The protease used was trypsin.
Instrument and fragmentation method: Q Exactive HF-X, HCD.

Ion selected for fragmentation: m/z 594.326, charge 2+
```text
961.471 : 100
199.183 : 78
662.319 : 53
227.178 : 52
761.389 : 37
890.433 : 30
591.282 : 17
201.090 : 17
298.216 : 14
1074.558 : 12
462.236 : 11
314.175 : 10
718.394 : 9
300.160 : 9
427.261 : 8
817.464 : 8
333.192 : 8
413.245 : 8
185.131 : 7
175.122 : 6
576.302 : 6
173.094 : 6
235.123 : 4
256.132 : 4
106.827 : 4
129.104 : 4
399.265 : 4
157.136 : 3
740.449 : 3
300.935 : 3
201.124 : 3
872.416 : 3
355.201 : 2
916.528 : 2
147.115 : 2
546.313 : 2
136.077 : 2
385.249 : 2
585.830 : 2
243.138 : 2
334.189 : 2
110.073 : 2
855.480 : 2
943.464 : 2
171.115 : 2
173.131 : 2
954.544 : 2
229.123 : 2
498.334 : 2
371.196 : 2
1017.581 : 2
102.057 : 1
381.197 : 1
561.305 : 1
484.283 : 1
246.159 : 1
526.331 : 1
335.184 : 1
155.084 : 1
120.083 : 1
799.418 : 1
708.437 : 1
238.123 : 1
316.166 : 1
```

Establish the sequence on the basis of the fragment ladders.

The precursor sits at m/z 594.326 with charge 2+, so the neutral mass is 1186.637 Da.

y ladder, read from the C-terminal end, beginning with water plus a proton (19.018):
y1 175.122: +156.104 = R
y2 246.159: +71.037 = A
y3 333.192: +87.033 = S
y4 462.236: +129.044 = E
y5 591.282: +129.046 = E
y6 662.319: +71.037 = A
y7 761.389: +99.070 = V
y8 890.433: +129.044 = E
y9 961.471: +71.038 = A
y10 1074.558: +113.087 = L/I
From the last y ion to the whole peptide (MH+): 113.09 = L/I

From a start of one proton (1.007), the b ions read from the N-terminal end:
b2 227.178: +226.171 = maybe L/I + L/I
b3 298.216: +71.038 = A
b4 427.261: +129.045 = E
b5 526.331: +99.070 = V

The peptide comes out as ILAEVAEESAR, calculated mass 1186.619 Da. The ladders do not distinguish L from I.

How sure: confident, 99%
Assigned peaks:
y1	175.122
y2	246.159
y3	333.192
y4	462.236
y5	591.282
y6	662.319
y7	761.389
y7^2+	381.197
y8	890.433
y9	961.471
y10	1074.558
b2	227.178
b3	298.216
b4	427.261
b5	526.331
y3-NH3	316.166
y8-H2O	872.416
y9-H2O	943.464
a2	199.183
a4	399.265
a5	498.334
internal LA-CO	157.136
internal VA	171.115
internal AE-CO	173.094
internal LA	185.131
internal AE	201.090
internal EV-CO	201.124
internal EV	229.123
internal AEV	300.160
internal LAE	314.175
internal AEVA	371.196
internal LAEV	413.245
imm E	102.057